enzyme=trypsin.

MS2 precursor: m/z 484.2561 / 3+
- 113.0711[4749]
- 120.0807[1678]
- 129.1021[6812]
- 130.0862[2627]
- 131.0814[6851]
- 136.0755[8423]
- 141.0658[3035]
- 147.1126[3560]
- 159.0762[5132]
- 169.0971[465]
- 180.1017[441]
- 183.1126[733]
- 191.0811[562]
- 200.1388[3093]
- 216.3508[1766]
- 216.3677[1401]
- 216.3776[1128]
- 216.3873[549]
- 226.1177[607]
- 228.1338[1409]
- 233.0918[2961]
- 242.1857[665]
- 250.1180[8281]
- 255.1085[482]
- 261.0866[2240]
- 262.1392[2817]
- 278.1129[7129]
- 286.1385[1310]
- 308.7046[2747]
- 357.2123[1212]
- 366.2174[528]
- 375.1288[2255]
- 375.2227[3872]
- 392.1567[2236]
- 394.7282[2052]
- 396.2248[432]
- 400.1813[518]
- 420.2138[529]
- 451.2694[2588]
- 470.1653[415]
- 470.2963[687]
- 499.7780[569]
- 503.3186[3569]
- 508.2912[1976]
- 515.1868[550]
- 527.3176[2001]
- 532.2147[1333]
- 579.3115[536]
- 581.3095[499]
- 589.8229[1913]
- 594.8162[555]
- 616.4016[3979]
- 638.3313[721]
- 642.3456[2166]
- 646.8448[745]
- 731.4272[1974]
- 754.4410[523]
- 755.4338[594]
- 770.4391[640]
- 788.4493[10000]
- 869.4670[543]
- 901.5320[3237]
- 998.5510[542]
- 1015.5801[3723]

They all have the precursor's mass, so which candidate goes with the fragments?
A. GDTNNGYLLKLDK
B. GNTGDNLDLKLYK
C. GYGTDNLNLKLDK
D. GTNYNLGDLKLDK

GTNYNLGDLKLDK, listed as D.

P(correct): 99%
Annotated peaks:
147.1126,y1 +K
262.1392,y2 +D
375.2227,y3 +L
503.3186,y4 +K
616.4016,y5 +L
308.7046,y5^2+
731.4272,y6 +D
366.2174,y6^2+
788.4493,y7 +G
394.7282,y7^2+
901.5320,y8 +L
451.2694,y8^2+
1015.5801,y9 +N
508.2912,y9^2+
589.8229,y10^2+ +Y
646.8448,y11^2+ +N
159.0762,b2 +GT
129.1021,y1-H2O
130.0862,y1-NH3
357.2123,y3-H2O
770.4391,y7-H2O
998.5510,y9-NH3
499.7780,y9-NH3^2+
581.3095,y10-NH3^2+
638.3313,y11-NH3^2+
141.0658,b2-H2O
255.1085,b3-H2O
532.2147,b5-H2O
131.0814,a2
200.1388,internal-NL-CO
228.1338,internal-NL
242.1857,internal-LK
250.1180,internal-NY-CO
278.1129,internal-NY
286.1385,internal-LGD
392.1567,internal-NYN
400.1813,internal-NLGD
470.2963,internal-DLKL
136.0755,Y immonium